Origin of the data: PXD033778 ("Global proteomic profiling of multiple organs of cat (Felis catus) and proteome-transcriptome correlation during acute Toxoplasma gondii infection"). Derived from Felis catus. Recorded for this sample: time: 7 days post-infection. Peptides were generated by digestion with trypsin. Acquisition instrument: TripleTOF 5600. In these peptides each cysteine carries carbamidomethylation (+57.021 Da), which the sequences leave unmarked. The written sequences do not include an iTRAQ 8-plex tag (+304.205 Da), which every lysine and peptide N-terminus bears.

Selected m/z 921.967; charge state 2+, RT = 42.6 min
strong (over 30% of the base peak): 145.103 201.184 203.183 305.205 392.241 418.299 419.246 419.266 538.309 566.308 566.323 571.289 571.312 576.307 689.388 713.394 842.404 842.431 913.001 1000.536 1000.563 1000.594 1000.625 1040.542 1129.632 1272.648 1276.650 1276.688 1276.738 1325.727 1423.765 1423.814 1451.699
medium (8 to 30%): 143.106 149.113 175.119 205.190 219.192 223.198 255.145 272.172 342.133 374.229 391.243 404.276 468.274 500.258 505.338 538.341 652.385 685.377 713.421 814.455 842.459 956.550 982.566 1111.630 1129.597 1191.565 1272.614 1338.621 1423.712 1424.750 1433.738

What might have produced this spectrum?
{"SIFTMCLDAPMPR": "near certain, 99%"}

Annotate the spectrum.
y1 at 175.119, y2-NH3 at 255.145, y2 at 272.172, b1 at 392.241, y4 at 500.258, b2 at 505.338, y5 at 571.312, b3 at 652.385, b8 at 1272.614, y11 at 1338.621, y12 at 1451.699

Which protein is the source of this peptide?
Choline/carnitine acyltransferase domain-containing protein (CRAT, A0ABI7XV32), residues 282 to 294.

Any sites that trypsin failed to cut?
Zero missed sites.

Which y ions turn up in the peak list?
y1, y2, y4, y5, y11 and y12.